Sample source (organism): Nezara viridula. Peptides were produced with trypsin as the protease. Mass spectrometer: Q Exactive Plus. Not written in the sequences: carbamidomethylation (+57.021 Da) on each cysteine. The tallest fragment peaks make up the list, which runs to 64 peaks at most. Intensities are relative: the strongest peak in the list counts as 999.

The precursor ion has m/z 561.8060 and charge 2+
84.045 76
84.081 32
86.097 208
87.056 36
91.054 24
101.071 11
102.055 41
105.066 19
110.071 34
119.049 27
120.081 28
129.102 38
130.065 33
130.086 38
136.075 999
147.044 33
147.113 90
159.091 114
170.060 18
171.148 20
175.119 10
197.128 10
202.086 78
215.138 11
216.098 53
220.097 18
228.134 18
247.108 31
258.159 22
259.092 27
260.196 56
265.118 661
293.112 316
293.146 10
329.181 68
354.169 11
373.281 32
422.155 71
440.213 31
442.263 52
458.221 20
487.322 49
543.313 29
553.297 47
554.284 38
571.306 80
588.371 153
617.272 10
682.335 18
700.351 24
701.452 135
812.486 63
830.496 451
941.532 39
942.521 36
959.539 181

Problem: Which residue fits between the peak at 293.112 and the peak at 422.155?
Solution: For a gap of 129.043, the match is glutamate (E), with residue mass 129.043.

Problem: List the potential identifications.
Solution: YEELTNLIK [high]

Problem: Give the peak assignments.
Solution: imm. Y 136.075; a2 265.118; y7 830.496; b2 293.112; imm. L/I 86.097; y8 959.539; y5 588.371; y6 701.452; y1 147.113; imm. E-H2O 84.045; b3 422.155; internal LTN 329.181; y7-H2O 812.486; y2 260.196; internal TN 216.098; internal LTNL 442.263; y4 487.322; imm. E 102.055; y8-H2O 941.532; y1-H2O 129.102; y1-NH3 130.086; imm. N 87.056; imm. K-NH3 84.081; y3 373.281; internal EE 259.092; internal ELTN 458.221; internal NL 228.134; internal LT 215.138; internal LT-H2O 197.128

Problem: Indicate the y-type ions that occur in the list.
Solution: y1, y2, y3, y4, y5, y6, y7 and y8.